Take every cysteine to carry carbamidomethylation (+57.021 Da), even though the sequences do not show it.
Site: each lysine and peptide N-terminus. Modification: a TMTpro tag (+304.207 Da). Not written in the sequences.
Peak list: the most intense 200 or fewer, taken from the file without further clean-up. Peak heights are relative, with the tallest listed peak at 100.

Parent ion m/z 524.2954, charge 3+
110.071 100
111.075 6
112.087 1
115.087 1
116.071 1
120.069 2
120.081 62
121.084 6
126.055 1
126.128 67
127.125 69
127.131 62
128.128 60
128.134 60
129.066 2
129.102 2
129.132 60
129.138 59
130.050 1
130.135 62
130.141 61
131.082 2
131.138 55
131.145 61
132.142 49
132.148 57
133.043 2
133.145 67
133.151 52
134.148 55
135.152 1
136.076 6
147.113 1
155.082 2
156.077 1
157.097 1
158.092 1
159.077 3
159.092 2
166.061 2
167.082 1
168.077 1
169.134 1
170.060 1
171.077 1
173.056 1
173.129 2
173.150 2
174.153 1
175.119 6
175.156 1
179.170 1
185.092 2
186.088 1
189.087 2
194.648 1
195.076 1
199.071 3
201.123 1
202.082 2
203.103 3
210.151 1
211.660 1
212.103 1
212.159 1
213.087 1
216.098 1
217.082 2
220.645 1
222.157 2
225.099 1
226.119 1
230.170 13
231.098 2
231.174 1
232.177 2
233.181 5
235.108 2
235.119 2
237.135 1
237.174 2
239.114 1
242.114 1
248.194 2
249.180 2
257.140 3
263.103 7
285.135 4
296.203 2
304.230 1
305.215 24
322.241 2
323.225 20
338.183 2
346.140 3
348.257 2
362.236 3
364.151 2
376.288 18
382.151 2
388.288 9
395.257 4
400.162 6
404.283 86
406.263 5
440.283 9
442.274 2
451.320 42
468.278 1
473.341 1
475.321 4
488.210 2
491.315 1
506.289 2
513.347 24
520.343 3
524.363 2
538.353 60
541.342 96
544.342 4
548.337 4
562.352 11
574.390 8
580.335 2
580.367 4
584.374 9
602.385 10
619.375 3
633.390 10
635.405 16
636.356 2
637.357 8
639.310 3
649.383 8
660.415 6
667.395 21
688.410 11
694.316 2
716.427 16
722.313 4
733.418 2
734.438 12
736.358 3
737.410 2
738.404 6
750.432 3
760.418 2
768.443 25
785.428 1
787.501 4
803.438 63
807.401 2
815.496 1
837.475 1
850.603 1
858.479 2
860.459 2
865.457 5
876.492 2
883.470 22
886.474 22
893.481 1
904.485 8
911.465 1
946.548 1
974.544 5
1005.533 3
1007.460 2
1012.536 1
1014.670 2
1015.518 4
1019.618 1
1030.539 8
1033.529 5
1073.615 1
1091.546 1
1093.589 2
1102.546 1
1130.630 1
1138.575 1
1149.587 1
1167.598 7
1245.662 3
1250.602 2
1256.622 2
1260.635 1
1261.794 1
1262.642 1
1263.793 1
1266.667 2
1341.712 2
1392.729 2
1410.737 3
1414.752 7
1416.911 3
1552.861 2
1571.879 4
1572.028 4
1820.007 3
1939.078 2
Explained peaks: 110.07 H immonium; 541.34 b2; 404.28 b1; 127.13 tag reporter; 126.13 tag reporter; 133.15 tag reporter; 803.44 b4; 127.13 tag reporter; 120.08 F immonium; 130.14 tag reporter; 131.15 tag reporter; 130.14 tag reporter; 128.13 tag reporter; 538.35 y2; 129.13 tag reporter; 128.13 tag reporter; 129.14 tag reporter; 132.15 tag reporter; 134.15 tag reporter; 131.14 tag reporter; 133.15 tag reporter; 132.14 tag reporter; 451.32 y1; 768.44 y4; 305.22 cleaved tag; 513.35 a2; 886.47 b5-18; 883.47 y5; 667.40 y3; 376.29 a1; 688.41 b3; 649.38 y3-18; 904.49 b5; 1030.54 y6; 263.10 internal FD; 1167.60 y7; 400.16 internal HFD; 660.42 a3; 121.08 F immonium M+1; 111.08 H immonium M+1; 865.46 y5-18; 1033.53 b6; 285.14 internal HF; 1015.52 b6-18; 346.14 internal FDT-18; 203.10 internal TE-28; 257.14 internal HF-28; 750.43 y4-18; 520.34 y2-18; 199.07 internal DT-18; 1005.53 a6; 231.10 internal TE; 235.11 internal FD-28; 217.08 internal DT; 876.49 a5; 364.15 internal FDT; 189.09 internal DT-28; 213.09 internal TE-18; 1102.55 b7-18; 1149.59 y7-18; 1012.54 y6-18; 135.15 tag reporter; 785.43 b4-18
What it could be:
- VHFDTESK 99%
Mods: only the fixed ones | Elemental formula: C58[13C]14H113N13[15N]4O21 | Observed mass: 1569.864 Da | Order taken from the database: none

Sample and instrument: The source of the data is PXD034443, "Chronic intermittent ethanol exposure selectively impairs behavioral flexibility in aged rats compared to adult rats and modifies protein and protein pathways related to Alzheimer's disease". Sample: Rattus norvegicus. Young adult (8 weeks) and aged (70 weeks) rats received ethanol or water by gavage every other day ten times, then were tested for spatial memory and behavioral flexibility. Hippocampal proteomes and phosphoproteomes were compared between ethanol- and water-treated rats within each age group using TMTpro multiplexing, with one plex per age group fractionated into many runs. Recorded for this sample: material: hippocampus; time: young adult (8 weeks old at start); tmt mix: ethanol gavage and water gavage rats; fraction: 2. Enzyme used for proteolysis: trypsin. Analysis was carried out on Q Exactive HF.